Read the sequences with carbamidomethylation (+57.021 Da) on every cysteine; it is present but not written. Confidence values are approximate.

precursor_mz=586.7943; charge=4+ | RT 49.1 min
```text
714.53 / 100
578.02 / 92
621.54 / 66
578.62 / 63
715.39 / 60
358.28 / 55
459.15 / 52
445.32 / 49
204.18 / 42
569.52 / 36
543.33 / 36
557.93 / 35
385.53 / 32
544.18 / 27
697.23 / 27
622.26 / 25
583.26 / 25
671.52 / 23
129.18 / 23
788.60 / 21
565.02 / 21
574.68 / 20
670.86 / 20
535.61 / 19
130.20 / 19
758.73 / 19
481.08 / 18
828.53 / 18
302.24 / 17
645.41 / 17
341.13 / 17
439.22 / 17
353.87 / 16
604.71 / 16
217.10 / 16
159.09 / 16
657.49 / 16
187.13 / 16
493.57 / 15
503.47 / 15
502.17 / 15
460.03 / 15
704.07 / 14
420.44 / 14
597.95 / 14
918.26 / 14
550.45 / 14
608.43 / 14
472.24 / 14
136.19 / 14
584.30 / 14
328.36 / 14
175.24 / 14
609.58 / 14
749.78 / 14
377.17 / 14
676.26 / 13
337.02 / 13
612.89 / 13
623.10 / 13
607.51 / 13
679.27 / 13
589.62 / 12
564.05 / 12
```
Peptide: DKRGESPFSVDANLLHASSEGK (prob. 99%)
PTMs: none; Bonds covered: 9 of 21; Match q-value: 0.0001; Protein match: Argininosuccinate synthase (argG, A0A1S1P3R3); Location: 179-200; Organism: Methylorubrum extorquens; Observed mass: 2343.148 Da
What each peak is:
```text
714.53 / 100 y14²⁺
578.02 / 92 y6
621.54 / 66 y12²⁺
578.62 / 63 ?
715.39 / 60 ?
358.28 / 55 y7²⁺
459.15 / 52 b8²⁺
445.32 / 49 ?
204.18 / 42 y2
569.52 / 36 ?
543.33 / 36 ?
557.93 / 35 ?
385.53 / 32 ?
544.18 / 27 ?
697.23 / 27 ?
622.26 / 25 ?
583.26 / 25 ?
671.52 / 23 ?
129.18 / 23 y1-H2O
788.60 / 21 ?
565.02 / 21 ?
574.68 / 20 ?
670.86 / 20 y13²⁺
535.61 / 19 ?
130.20 / 19 ?
758.73 / 19 ?
481.08 / 18 ?
828.53 / 18 y8
302.24 / 17 ?
645.41 / 17 b12²⁺ or a6
341.13 / 17 ?
439.22 / 17 b4-H2O
353.87 / 16 ?
604.71 / 16 ?
217.10 / 16 ?
159.09 / 16 ?
657.49 / 16 ?
187.13 / 16 y2-NH3
493.57 / 15 ?
503.47 / 15 ?
502.17 / 15 ?
460.03 / 15 ?
704.07 / 14 ?
420.44 / 14 y4
597.95 / 14 ?
918.26 / 14 ?
550.45 / 14 ?
608.43 / 14 ?
472.24 / 14 ?
136.19 / 14 ?
584.30 / 14 ?
328.36 / 14 ?
175.24 / 14 ?
609.58 / 14 ?
749.78 / 14 ?
377.17 / 14 ?
676.26 / 13 ?
337.02 / 13 ?
612.89 / 13 ?
623.10 / 13 ?
607.51 / 13 ?
679.27 / 13 ?
589.62 / 12 ?
564.05 / 12 y11²⁺
```

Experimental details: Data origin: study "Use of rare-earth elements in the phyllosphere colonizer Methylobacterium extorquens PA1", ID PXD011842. Species sampled: Methylorubrum extorquens PA1. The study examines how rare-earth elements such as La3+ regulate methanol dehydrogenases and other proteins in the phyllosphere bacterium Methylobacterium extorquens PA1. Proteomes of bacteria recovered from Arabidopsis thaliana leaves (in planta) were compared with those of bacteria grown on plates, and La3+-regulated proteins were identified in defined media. Recorded for this sample: strain: PA1; material: bacterial cells; setting: in planta (Arabidopsis thaliana phyllosphere). The proteins underwent trypsin digestion. Fragmentation by HCD; spectra measured on Orbitrap Fusion. Expect fragment mass errors of up to 0.5 m/z.